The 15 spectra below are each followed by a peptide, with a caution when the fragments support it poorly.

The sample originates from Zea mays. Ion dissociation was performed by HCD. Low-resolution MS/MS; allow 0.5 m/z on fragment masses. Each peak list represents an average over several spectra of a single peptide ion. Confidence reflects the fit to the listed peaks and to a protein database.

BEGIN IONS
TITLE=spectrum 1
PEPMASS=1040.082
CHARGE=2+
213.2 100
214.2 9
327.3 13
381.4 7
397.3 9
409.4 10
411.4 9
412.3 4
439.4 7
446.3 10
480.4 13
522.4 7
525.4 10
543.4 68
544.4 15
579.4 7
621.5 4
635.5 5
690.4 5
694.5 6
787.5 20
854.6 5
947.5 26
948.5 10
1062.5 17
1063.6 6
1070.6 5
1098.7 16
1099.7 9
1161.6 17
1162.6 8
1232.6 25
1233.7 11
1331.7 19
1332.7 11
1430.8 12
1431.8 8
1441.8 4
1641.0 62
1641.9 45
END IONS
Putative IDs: {"IVLIPIVVAVDC(cam)PFPPSDK": 0.99}
Order taken from the database: I1-V2, P5-I6, P16-K19
Assigned peaks:
446.3,y4
543.4,y5
690.4,y6
787.5,y7
947.5,y8
1062.5,y9
1161.6,y10
1232.6,y11
1331.7,y12
1430.8,y13
1641.0,y15
213.2,b2
439.4,b4
525.4,y5-H2O
411.4,a4
621.5,a6
544.4,y5+i
948.5,y8+i
1063.6,y9+i
1162.6,y10+i
1233.7,y11+i
1332.7,y12+i
1431.8,y13+i
1641.9,y15+i

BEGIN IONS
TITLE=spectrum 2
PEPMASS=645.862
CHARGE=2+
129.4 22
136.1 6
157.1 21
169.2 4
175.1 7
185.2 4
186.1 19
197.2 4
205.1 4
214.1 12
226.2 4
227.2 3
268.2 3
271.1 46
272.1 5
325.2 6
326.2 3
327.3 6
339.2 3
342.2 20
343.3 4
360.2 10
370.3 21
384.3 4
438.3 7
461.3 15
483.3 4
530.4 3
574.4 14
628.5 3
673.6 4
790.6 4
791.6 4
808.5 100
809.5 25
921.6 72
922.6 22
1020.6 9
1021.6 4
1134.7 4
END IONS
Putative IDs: {"GVNVIYALTGQR": 0.99}
Order taken from the database: G1-V2, Y6-A7, G10-Q11
Assigned peaks:
175.1,y1
360.2,y3
461.3,y4
574.4,y5
808.5,y7
921.6,y8
1020.6,y9
1134.7,y10
157.1,b2
271.1,b3
370.3,b4
483.3,b5
790.6,y7-H2O
342.2,a4 or y3-H2O
136.1,imm(Y)
809.5,y7+i
922.6,y8+i
1021.6,y9+i

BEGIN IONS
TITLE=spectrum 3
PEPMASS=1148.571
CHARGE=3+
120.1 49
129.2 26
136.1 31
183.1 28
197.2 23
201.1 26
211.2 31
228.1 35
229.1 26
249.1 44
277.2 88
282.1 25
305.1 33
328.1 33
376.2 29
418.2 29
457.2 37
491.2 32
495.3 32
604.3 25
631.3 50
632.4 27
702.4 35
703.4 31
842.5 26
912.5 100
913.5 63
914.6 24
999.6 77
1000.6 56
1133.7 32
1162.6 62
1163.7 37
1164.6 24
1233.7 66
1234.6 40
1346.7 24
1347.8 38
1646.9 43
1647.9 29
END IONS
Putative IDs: {"FEVDLVEVC(cam)HPNNC(cam)N(deam)VGLLAYSPLAGGVLTGK": 0.30, "FEVDLVEVC(cam)HPNN(deam)C(cam)NVGLLAYSPLAGGVLTGK": 0.30, "FEVDLVEVC(cam)HPN(deam)NC(cam)NVGLLAYSPLAGGVLTGK": 0.30}
Assigned peaks, assuming the first:
305.1,y3
418.2,y4
631.3,y7
702.4,y8
912.5,y10
999.6,y11
1162.6,y12
1233.7,y13
1346.7,y14
277.2,b2
376.2,b3
491.2,b4
604.3,b5
129.2,y1-H2O
249.1,a2
120.1,imm(F)
136.1,imm(Y)
632.4,y7+i
913.5,y10+i
1000.6,y11+i
1163.7,y12+i
1234.6,y13+i

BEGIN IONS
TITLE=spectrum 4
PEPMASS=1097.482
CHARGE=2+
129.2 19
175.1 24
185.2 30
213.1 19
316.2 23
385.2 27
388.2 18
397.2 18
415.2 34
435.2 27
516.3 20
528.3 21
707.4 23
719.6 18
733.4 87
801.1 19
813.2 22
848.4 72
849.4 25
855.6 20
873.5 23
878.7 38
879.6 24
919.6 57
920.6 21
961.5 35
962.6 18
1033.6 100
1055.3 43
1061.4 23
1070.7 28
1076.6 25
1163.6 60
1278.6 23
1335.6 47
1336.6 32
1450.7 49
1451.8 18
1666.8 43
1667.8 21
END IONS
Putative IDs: {"IVSDLSEDGDSDIDGC(cam)QNVR": 0.99}
Order taken from the database: I1-V2, S3-D4, S6-E7, G15-C16, N18-V19
Assigned peaks:
175.1,y1
388.2,y3
516.3,y4
733.4,y6
848.4,y7
961.5,y8
1076.6,y9
1163.6,y10
1278.6,y11
1335.6,y12
1450.7,y13
1666.8,y15
213.1,b2
415.2,b4
528.3,b5
397.2,b4-H2O
185.2,a2
849.4,y7+i
962.6,y8+i
1336.6,y12+i
1451.8,y13+i
1667.8,y15+i

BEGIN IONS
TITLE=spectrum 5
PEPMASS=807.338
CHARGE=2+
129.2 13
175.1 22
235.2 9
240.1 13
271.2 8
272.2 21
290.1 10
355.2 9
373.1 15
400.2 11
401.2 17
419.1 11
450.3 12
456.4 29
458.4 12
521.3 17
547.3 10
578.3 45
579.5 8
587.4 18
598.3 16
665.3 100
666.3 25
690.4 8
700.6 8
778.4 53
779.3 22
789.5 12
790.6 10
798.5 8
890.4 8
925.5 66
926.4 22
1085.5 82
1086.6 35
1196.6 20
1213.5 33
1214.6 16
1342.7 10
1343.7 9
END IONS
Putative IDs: {"GDVEQC(cam)FLSGAC(cam)DR": 0.99}
Order taken from the database: G1-V3
Assigned peaks:
175.1,y1
290.1,y2
450.3,y3
521.3,y4
578.3,y5
665.3,y6
778.4,y7
925.5,y8
1085.5,y9
1213.5,y10
1342.7,y11
272.2,b3
401.2,b4
1196.6,y10-NH3
598.3,y10-H2O²⁺
798.5,p-H2O²⁺
579.5,y5+i
666.3,y6+i
779.3,y7+i
926.4,y8+i
1086.6,y9+i
1214.6,y10+i
1343.7,y11+i

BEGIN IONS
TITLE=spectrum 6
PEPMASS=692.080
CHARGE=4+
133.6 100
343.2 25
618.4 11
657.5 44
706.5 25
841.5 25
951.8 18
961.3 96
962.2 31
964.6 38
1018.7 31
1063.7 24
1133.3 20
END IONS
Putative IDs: {"GWVC(cam)TQIFEGHSHYVMQVTFNPK": 0.60}
Assigned peaks:
964.6,y8
1063.7,y9
961.3,y16²⁺
343.2,b3
951.8,y16-H2O²⁺
841.5,y21³⁺ or b21³⁺

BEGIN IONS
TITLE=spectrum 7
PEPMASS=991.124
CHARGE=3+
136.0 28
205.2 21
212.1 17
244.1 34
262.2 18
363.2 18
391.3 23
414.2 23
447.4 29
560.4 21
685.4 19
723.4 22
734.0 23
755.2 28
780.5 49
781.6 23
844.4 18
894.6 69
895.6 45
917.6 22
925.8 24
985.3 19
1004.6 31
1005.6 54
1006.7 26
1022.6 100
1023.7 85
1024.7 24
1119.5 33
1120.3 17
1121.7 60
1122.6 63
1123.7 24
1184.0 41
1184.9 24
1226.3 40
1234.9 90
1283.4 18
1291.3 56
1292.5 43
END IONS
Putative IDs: {"FGGELTENRPNNEN(deam)NYVQNGYINGTR": 0.25, "FGGELTENRPNN(deam)ENNYVQNGYINGTR": 0.20, "FGGELTENRPN(deam)NENNYVQNGYINGTR": 0.15, "FGGELTENRPNNENN(deam)YVQNGYINGTR": 0.15}
Assigned peaks, assuming the first:
447.4,y4
560.4,y5
723.4,y6
780.5,y7
894.6,y8
1022.6,y9
1121.7,y10
1119.5,y19²⁺
1184.0,y20²⁺
1234.9,y21²⁺
1291.3,y22²⁺
205.2,b2
262.2,b3
391.3,b4
1004.6,b9
844.4,b15²⁺
925.8,b16²⁺
363.2,a4
985.3,p-H2O³⁺
781.6,y7+i
895.6,y8+i

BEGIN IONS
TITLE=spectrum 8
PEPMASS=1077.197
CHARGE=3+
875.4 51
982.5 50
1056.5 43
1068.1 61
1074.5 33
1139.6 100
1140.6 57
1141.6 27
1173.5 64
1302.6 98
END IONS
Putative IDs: {"GFSDSHDGAVTVSLGPSGALAYSAAN(deam)QSPLVPR": 0.35, "GFSDSHDGAVTVSLGPSGALAYSAANQ(deam)SPLVPR": 0.25}
Assigned peaks, assuming the first:
982.5,y9
1074.5,b11
1173.5,b12
1056.5,b11-H2O

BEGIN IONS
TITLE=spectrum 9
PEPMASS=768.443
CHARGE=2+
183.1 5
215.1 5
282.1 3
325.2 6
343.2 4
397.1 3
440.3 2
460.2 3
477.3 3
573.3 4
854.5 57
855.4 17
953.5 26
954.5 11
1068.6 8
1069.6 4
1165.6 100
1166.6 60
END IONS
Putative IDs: {"GVTLPDVPAILDGLR": 0.90}
Order taken from the database: G1-L4, P8-I10, D12-R15
Assigned peaks:
460.2,y4
573.3,y5
854.5,y8
953.5,y9
477.3,y9²⁺
1068.6,y10
1165.6,y11
343.2,a4
440.3,a5
855.4,y8+i
954.5,y9+i
1069.6,y10+i
1166.6,y11+i

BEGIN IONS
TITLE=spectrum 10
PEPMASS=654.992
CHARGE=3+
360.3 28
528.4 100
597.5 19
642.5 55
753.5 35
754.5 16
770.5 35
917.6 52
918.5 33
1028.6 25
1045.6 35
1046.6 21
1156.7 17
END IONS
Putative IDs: {"HPSAHM(ox)LQQFQNPANVK": 0.90}
Order taken from the database: H1-Q8, P13-A14, N15-K17
Assigned peaks:
360.3,y3
528.4,y5
642.5,y6
770.5,y7
917.6,y8
1045.6,y9
597.5,b10²⁺
753.5,y7-NH3
1156.7,y10-NH3
1028.6,b9-H2O or y9-NH3
754.5,y7-NH3+i

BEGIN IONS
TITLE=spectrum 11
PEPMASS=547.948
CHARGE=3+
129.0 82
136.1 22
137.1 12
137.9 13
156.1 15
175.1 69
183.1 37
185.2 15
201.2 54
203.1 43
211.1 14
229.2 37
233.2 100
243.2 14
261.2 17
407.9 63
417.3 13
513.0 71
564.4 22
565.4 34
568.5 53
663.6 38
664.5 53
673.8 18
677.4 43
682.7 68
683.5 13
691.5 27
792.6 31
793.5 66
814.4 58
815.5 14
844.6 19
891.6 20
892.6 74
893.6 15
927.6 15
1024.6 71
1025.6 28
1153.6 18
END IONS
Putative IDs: {"FIEVEPIHEEMLR": 0.99}
Order taken from the database: F1-I2, E3-V4, E9-L12
Assigned peaks:
175.1,y1
677.4,y5
814.4,y6
407.9,y6²⁺
927.6,y7
1024.6,y8
513.0,y8²⁺
1153.6,y9
691.5,y11²⁺
261.2,b2
243.2,b2-H2O
233.2,a2
815.5,y6+i
1025.6,y8+i

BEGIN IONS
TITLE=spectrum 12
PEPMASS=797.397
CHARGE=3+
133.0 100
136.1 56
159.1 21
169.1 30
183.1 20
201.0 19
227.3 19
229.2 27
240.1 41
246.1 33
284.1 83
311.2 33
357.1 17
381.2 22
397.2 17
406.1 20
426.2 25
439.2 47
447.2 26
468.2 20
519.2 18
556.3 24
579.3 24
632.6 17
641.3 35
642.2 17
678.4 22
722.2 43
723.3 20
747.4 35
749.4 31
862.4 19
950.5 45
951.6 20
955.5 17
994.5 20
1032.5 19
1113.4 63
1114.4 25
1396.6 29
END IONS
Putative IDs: {"ITGISGYEEYPADPILDPAAALN": 0.90}
Order taken from the database: I1-E9, P11-A12, I15-D17, P18-A21
Assigned peaks:
133.0,y1
246.1,y2
556.3,y6
994.5,y10
950.5,b9
1113.4,b10
641.3,b12²⁺
1396.6,b13
747.4,b14²⁺
229.2,y2-NH3
632.6,b12-H2O²⁺
357.1,a4
136.1,imm(Y)
951.6,b9+i
1114.4,b10+i

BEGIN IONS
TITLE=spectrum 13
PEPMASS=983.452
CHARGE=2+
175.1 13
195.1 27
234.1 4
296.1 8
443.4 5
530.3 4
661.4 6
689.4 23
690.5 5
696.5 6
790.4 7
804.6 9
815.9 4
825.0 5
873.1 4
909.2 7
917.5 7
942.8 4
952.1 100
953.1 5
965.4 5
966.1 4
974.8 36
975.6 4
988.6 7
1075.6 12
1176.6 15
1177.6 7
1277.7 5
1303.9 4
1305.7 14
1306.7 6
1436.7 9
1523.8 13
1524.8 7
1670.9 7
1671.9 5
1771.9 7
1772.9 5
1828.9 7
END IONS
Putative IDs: {"HGTFSMETSALDATNVER": 0.99}
Order taken from the database: A13-E17
Assigned peaks:
175.1,y1
689.4,y6
804.6,y7
917.5,y8
988.6,y9
1075.6,y10
1176.6,y11
1305.7,y12
1436.7,y13
1523.8,y14
1670.9,y15
1771.9,y16
1828.9,y17
195.1,b2
296.1,b3
443.4,b4
530.3,b5
661.4,b6
790.4,b7
1277.7,b12
974.8,p-H2O²⁺
690.5,y6+i
1177.6,y11+i
1306.7,y12+i
1524.8,y14+i
1671.9,y15+i
1772.9,y16+i

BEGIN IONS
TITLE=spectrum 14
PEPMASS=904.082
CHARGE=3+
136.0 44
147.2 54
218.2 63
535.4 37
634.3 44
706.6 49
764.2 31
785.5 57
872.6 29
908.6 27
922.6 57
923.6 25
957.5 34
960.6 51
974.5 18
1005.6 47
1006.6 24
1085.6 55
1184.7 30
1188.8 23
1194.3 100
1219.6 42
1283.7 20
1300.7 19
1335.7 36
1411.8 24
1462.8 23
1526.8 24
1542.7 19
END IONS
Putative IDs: {"IPLPC(cam)TC(cam)DQVDGADVM(ox)HFAYSVAK": 0.99}
Order taken from the database: I1-L3, P4-D8, G12-A13, F18-V22
Assigned peaks:
147.2,y1
218.2,y2
785.5,y7
922.6,y8
535.4,y9²⁺
1283.7,y11
1411.8,y13
706.6,y13²⁺
1526.8,y14
1194.3,y21²⁺
957.5,b8
1085.6,b9
1184.7,b10
1542.7,b14
1188.8,b21-H2O²⁺
764.2,y14²⁺ or y20³⁺
136.0,imm(Y)
923.6,y8+i

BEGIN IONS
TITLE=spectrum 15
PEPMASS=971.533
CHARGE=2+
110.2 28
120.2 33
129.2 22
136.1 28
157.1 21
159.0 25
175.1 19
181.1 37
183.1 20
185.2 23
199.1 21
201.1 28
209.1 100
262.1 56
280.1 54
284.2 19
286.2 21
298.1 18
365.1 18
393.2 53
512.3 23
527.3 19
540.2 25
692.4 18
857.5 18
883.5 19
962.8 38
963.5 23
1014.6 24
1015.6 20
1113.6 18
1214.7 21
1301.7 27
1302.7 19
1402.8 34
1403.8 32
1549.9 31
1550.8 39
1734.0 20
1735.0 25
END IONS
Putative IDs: {"HAALFTSTVMSLLLARPN": 0.99}
Order taken from the database: H1-A2, S11-N18
Assigned peaks:
883.5,y8
1014.6,y9
1113.6,y10
1214.7,y11
1301.7,y12
1402.8,y13
1549.9,y14
1734.0,y16
209.1,b2
280.1,b3
393.2,b4
540.2,b5
262.1,b3-H2O
181.1,a2
365.1,a4
512.3,a5
962.8,p-H2O²⁺
120.2,imm(F)
1302.7,y12+i
1403.8,y13+i
1735.0,y16+i